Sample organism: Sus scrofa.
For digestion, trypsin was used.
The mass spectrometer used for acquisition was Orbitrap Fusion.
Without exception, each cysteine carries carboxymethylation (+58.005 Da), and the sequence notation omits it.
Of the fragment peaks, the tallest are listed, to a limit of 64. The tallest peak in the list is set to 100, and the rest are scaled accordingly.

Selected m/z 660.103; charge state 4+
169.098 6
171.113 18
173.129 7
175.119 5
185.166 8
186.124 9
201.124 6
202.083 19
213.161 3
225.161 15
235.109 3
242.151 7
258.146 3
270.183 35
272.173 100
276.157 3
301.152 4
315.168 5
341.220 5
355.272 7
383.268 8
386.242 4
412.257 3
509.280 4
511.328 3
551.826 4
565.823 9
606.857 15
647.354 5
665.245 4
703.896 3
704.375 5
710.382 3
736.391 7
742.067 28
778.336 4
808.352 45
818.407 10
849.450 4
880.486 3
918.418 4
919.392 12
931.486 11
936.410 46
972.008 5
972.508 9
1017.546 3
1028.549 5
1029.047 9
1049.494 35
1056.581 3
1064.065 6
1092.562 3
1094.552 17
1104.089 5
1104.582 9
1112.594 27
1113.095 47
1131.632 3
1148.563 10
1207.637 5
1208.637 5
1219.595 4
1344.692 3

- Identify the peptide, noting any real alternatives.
  ISNVPAINNKLEHLYLNNNSIEK - very high

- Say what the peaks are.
  173.129  a2
201.124  b2
258.146  y2-H2O
276.157  y2
301.152  internal SNV
315.168  b3
742.067  y19^3+
818.407  y7
849.450  y14-NH3^2+
931.486  y8
972.008  y16^2+
972.508  y16^2+ iso1
1028.549  y17^2+
1029.047  y17^2+ iso1
1064.065  y18^2+
1094.552  y9
1104.089  y19-NH3^2+
1104.582  y19-NH3^2+ iso1
1112.594  y19^2+
1113.095  y19^2+ iso1
1207.637  y10
1208.637  y10 iso1
1344.692  y11

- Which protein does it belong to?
  Proline and arginine rich end leucine rich repeat protein (PRELP, A0A8D0N186), residues 345 to 367.

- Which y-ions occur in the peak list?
  y2, y7, y8, y9, y10, y11, y16, y17, y18 and y19.

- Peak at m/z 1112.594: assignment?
  m/z 1112.594 is identified as y19^2+, representing the last 19 residues (PAINNKLEHLYLNNNSIEK), charge 2+.